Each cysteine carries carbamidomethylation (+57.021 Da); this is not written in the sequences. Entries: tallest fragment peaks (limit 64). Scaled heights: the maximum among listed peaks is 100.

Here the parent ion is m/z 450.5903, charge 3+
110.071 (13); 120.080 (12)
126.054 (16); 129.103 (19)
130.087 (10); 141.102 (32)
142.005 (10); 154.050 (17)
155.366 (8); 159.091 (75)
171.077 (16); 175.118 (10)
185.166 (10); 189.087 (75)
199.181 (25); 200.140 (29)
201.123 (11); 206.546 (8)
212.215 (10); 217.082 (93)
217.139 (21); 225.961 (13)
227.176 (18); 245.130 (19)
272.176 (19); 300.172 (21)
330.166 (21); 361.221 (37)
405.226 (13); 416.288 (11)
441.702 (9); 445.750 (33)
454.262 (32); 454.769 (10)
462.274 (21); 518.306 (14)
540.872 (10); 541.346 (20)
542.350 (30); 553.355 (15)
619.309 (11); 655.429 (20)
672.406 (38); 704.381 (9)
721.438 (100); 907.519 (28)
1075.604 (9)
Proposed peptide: SELLWPAHVLGK (very strong, 99%)
PTMs: none
Formula: C64H100N16O16
Calculated monoisotopic mass: 1348.7503 Da
Matched intensity: 60%
Bonds covered: 5 of 11
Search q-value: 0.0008
Peak identities:
110.071 → immonium H
129.103 → y1-H2O+
130.087 → y1-NH3+
159.091 → immonium W
189.087 → a2+
199.181 → internal LL-CO
217.082 → b2+
227.176 → internal LL
272.176 → internal LW-CO
300.172 → internal LW
330.166 → b3+
361.221 → y7++
405.226 → internal PAHV
416.288 → y4+
445.750 → y8-NH3++
454.262 → y8++
518.306 → internal PAHVL
721.438 → y7+
907.519 → y8+

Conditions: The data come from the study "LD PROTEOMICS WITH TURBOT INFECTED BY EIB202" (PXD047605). In terms of species, the sample is from Scophthalmus maximus. Proteolysis was carried out with trypsin. Instrument and fragmentation method: Q Exactive HF, HCD.